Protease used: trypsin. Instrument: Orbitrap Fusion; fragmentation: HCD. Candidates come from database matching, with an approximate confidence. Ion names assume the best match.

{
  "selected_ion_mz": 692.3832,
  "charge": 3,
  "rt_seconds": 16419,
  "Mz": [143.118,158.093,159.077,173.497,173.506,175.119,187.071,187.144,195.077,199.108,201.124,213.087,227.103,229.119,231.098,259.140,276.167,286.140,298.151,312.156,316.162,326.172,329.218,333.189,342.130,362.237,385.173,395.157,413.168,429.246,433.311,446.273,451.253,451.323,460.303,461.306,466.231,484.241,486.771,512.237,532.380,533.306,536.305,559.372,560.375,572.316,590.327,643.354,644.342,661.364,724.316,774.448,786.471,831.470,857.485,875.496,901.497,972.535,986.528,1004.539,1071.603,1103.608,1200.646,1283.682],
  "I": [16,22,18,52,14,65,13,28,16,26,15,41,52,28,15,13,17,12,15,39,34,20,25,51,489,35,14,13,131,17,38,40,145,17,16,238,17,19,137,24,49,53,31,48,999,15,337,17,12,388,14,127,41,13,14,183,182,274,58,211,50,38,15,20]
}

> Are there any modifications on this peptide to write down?
Yes, the peptide is modified: a TMTpro tag on the N-terminus.

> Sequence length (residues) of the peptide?
Its length is 18 residues.

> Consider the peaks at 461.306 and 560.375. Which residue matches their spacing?
Gap: 99.069 | Match: valine (V) | Residue mass: 99.068

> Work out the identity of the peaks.
175.119: y(1)
276.167: y(2)
333.189: y(3)
446.273: y(4)
533.306: y(5)
590.327: y(6)
661.364: y(7)
774.448: y(8)
875.496: y(9)
1004.539: y(10)
1103.608: y(11)
362.237: b(1)
461.306: b(2)
560.375: b(3)
786.471: b(5)
901.497: b(6)
972.535: b(7)
1071.603: b(8)
1200.646: b(9)
158.093: y(1)-NH3
259.140: y(2)-NH3
316.162: y(3)-NH3
429.246: y(4)-NH3
572.316: y(6)-H2O
643.354: y(7)-H2O
644.342: y(7)-NH3
857.485: y(9)-H2O
986.528: y(10)-H2O
1283.682: b(10)-H2O
433.311: a(2)
532.380: a(3)
159.077: GT internal
187.071: DA internal
199.108: PE-CO internal
201.124: SL internal
213.087: ET-H2O internal
227.103: PE internal
229.119: VE internal
231.098: ET internal
286.140: DAV internal
326.172: VPE internal
342.130: PED internal
413.168: PEDA internal
512.237: PEDAV internal

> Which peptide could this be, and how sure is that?
#1 (tmtpro)-GVVPEDAVETLAGSLGTR (0.99)